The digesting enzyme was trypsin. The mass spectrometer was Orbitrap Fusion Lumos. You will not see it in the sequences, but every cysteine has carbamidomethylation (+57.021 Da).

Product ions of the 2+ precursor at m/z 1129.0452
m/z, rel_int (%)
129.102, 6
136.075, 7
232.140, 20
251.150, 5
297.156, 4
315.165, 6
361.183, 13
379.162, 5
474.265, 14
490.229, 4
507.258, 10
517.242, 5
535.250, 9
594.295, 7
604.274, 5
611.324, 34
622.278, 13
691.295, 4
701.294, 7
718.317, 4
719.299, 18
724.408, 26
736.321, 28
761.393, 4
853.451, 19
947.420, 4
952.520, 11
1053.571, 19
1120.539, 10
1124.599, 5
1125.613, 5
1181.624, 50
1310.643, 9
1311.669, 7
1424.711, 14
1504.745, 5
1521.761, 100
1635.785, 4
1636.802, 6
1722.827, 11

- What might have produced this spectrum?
  KGEGYSNPNEGATVEIHLEGR, confident, 99%

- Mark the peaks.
  136.075 = imm Y, 232.140 = y(2), 251.150 = internal-IH, 297.156 = b(3)-H2O, 315.165 = b(3), 361.183 = y(3), 474.265 = y(4), 507.258 = a(5), 517.242 = b(5)-H2O, 535.250 = b(5), 594.295 = y(5)-NH3, 604.274 = b(6)-H2O, 611.324 = y(5), 622.278 = b(6), 718.317 = b(7)-H2O, 719.299 = b(7)-NH3, 724.408 = y(6), 736.321 = b(7), 761.393 = y(14)++, 853.451 = y(7), 947.420 = b(9), 952.520 = y(8), 1053.571 = y(9), 1120.539 = precursor-NH3++, 1124.599 = y(10), 1181.624 = y(11), 1424.711 = y(13), 1504.745 = y(14)-NH3, 1521.761 = y(14), 1722.827 = y(16)